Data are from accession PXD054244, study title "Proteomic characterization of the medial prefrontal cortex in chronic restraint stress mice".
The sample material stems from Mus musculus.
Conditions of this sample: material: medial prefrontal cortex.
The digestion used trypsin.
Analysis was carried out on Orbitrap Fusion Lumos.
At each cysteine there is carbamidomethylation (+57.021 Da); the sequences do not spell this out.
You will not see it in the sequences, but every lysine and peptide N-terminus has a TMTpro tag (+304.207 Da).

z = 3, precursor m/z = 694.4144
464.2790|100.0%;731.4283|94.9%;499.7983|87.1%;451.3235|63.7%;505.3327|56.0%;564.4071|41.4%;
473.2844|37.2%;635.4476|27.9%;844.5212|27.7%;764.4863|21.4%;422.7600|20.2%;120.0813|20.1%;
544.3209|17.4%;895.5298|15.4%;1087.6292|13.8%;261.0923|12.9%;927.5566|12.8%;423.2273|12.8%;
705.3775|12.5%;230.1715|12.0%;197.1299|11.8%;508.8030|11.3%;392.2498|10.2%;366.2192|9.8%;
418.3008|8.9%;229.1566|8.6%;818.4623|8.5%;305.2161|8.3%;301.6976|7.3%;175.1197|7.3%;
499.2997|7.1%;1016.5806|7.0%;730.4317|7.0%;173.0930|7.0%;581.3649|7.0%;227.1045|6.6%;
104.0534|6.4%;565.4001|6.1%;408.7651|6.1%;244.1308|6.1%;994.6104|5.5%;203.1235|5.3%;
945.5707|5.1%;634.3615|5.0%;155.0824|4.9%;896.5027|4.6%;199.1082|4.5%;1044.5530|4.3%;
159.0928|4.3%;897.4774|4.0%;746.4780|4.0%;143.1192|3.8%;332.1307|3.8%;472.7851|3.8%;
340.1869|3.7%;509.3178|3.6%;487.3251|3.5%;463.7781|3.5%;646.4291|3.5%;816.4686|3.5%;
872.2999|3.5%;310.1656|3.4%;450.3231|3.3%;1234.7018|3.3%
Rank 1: SLPEITAAVMEALK
ID confidence: high, 99%
Modified residues: only the fixed ones
Calculated monoisotopic mass: 2080.2099 Da
Cleavages seen: 11 of 13
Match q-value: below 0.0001
Protein match: Probable gluconokinase (Idnk, Q8R0J8)
Protein's organism: Mus musculus
Ion assignments: y1 = 451.32 | y2 = 564.41 | y3 = 635.45 | y4 = 764.49 | y5 = 895.53 | y6 = 994.61 | b1 = 392.25 | b2 = 505.33 | b4 = 731.43 | b5 = 844.52 | b6 = 945.57 | b8 = 1087.63 | y4-H2O = 746.48 | b2-H2O = 487.33 | b6-H2O = 927.56 | internal TA-H2O = 155.08 | internal TA = 173.09 | internal PE-CO = 199.11 | internal PE = 227.10 | internal TAA = 244.13 | internal ME = 261.09 | internal MEA = 332.13 | internal LPE = 340.19 | M immonium = 104.05 | whole tag = 305.22